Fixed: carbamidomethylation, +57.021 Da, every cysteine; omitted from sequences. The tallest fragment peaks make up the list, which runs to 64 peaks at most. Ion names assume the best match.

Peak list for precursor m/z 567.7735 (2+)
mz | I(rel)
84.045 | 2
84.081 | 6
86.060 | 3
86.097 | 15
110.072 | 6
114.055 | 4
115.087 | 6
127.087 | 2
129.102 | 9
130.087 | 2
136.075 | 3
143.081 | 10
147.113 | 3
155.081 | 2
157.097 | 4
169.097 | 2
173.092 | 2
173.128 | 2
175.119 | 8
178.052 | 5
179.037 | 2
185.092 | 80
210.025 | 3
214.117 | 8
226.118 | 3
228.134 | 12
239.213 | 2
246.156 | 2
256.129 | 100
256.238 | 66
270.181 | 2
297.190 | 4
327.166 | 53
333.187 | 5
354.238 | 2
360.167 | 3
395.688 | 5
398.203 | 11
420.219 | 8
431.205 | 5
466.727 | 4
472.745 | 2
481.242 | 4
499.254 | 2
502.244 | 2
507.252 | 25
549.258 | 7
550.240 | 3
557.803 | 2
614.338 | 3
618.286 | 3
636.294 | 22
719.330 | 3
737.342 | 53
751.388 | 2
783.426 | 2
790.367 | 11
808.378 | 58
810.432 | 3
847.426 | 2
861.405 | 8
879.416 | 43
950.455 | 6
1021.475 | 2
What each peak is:
84.045 Imm-E-H2O
86.060 a1
114.055 b1
115.087 int(AA-CO)
143.081 int(AA)
155.081 int(AT-H2O)
157.097 a2
173.092 int(AT)
175.119 y1
185.092 b2
214.117 int(AAA)
228.134 a3
246.156 y2
256.129 b3
327.166 b4
333.187 y3
360.167 y7-H2O++
395.688 y8-H2O++
398.203 b5
420.219 y4
431.205 y9-H2O++
466.727 y10-H2O++
481.242 b6-H2O
499.254 b6
502.244 y11-H2O++
507.252 y5
618.286 y6-H2O
636.294 y6
719.330 y7-H2O
737.342 y7
790.367 y8-H2O
808.378 y8
861.405 y9-H2O
879.416 y9
950.455 y10
Top candidate: (+42.01)-AAAAATESSSAR
Match confidence: almost certain, 99%
Precursor mass error: +1.0 ppm
Backbone bonds with an ion: 11 of 11
Measured neutral mass: 1133.532 Da

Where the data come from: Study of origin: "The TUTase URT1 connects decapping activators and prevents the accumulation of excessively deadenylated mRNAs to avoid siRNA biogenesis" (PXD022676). Organism(s): Nicotiana tabacum. Agroinfiltrated leaves ground in lysis buffer with 0.375% formaldehyde, quenched with glycine, anti-myc magnetic bead IP, SDS elution, trypsin digestion; nanoLC-MS/MS on EASY-nLC 1000 with Q Exactive Plus, spectral counting. Experimental condition: material: leaves; treatment: formaldehyde crosslinking; extract: anti-myc immunoprecipitation.